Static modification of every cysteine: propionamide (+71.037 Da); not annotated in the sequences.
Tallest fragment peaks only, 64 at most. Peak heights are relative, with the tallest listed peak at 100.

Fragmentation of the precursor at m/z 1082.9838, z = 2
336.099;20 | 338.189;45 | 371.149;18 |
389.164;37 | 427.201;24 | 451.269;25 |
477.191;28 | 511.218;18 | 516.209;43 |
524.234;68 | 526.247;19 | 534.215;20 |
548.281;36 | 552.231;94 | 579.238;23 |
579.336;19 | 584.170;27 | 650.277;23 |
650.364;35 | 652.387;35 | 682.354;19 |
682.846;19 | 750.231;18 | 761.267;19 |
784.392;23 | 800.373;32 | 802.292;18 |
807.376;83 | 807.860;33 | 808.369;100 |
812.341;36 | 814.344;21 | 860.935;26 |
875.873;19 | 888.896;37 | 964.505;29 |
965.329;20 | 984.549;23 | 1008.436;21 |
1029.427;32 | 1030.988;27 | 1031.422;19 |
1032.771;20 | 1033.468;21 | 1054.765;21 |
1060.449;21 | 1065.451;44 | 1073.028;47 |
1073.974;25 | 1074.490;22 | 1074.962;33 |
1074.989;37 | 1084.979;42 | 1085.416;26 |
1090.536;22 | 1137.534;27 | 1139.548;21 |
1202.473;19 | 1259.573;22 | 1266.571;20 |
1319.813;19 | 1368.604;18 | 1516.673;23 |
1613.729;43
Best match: ATSEYPYSECQNAAQIYR
Est. probability: 0.99
Alternatives: n/a
Modified residues: only the fixed ones; Molecular formula: C93H137N25O33S; Mass error: -0.0 ppm; Bonds covered: 11 of 17; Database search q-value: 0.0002; Cleavage: one end was not made by the enzyme
Fragment assignments: 338.189: y2, 451.269: y3, 579.336: y4, 650.364: y5, 1137.534: y9, 1266.571: y10, 1516.673: y12, 1613.729: y13, 807.376: y13²⁺, 888.896: y14²⁺, 389.164: b4, 552.231: b5, 812.341: b7, 1202.473: b10, 534.215: b5-H2O, 524.234: a5, 1073.974: precursor-H2O²⁺, 1074.490: precursor-NH3²⁺, 511.218: internal YPYS, 1074.989: precursor-NH3²⁺ isotope

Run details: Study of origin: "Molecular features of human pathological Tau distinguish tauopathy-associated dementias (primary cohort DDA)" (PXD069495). Species: Homo sapiens. Sample conditions: material: cerebral cortex; clinical group: chronic traumatic encephalopathy; extract: sarkosyl-insoluble fraction. The digestion used trypsin. Instrument for these spectra: timsTOF Pro.